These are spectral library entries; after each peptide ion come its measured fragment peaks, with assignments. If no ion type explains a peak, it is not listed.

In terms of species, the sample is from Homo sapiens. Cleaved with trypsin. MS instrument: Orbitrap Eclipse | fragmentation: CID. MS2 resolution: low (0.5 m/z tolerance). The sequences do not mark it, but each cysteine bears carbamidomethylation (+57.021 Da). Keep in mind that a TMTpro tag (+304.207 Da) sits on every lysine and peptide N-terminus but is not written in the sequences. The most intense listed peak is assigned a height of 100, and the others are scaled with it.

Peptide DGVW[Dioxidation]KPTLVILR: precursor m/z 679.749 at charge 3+
401.31	8	y3+
420.16	70	b1+
500.31	11	y4+
576.39	14	b3+
662.36	12	b6++
712.87	15	b7++
769.44	18	b8++
794.48	16	b4+
809.61	100	y11++
811.54	35	y7+
812.63	13	y7+ iso1
819.05	24	b9++
875.60	30	b10++
931.77	30	b11++
Posterior probability: 0.90

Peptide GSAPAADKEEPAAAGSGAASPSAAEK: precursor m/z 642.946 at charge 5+
451.36	42	y1+
452.31	4	y1+ iso1
453.84	22	y6++
497.24	11	y7++
520.35	8	b3+
532.87	9	y8++
568.41	10	y9++
580.40	36	y2+
581.45	4	y2+ iso1
596.95	27	y10++
651.44	9	y3+
653.85	15	b8++
668.81	25	y12++
688.41	6	b5+
704.44	9	y13++ or y4-H2O+
718.40	12	b9++
722.34	5	y4+
740.18	12	y14++
759.50	3	b6+
783.06	100	b10++
824.15	30	y16++
902.72	7	b13++
906.56	6	y6+
938.18	7	b14++
Posterior probability: 0.99

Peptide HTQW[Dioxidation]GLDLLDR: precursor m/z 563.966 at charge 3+
403.26	23	y3+
436.26	18	b4-H2O++
442.31	100	b1+
473.69	56	b5++
516.35	100	y4+
530.30	30	b6++
543.36	57	b2+
587.89	86	b7++
625.04	35	y10++
631.36	77	y5+
644.43	21	b8++
758.42	50	b10++
801.45	49	y7+
1019.60	50	y8+
Posterior probability: 0.90